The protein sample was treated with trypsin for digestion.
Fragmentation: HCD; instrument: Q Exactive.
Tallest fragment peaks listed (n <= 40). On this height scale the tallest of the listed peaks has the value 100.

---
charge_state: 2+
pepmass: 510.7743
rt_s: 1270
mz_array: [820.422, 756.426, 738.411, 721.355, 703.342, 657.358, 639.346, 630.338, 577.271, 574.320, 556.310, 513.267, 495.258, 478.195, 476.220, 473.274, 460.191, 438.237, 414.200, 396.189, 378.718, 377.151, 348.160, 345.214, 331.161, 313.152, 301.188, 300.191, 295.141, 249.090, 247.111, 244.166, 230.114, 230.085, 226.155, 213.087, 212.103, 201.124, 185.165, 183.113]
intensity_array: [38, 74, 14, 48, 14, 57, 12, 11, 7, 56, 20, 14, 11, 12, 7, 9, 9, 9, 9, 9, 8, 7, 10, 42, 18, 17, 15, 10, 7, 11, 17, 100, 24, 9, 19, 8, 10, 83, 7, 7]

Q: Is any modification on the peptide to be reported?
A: The answer is yes: oxidation on M4.

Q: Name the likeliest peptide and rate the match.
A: SIVM[+15.9949]TQTPK
Estimated probability: 99%

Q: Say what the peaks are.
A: 183.113 = b2-H2O, 201.124 = b2, 212.103 = internal-TQ-H2O, 226.155 = y2-H2O, 230.114 = internal-TQ, 244.166 = y2, 247.111 = internal-VM[+15.9949], 249.090 = internal-M[+15.9949]T, 300.191 = b3, 313.152 = internal-TQT-H2O, 331.161 = internal-TQT, 345.214 = y3, 348.160 = internal-VM[+15.9949]T, 377.151 = internal-M[+15.9949]TQ, 473.274 = y4, 476.220 = internal-VM[+15.9949]TQ, 478.195 = internal-M[+15.9949]TQT, 556.310 = y5-H2O, 574.320 = y5, 657.358 = y6-CH4SO, 703.342 = y6-H2O, 721.355 = y6, 756.426 = y7-CH4SO, 820.422 = y7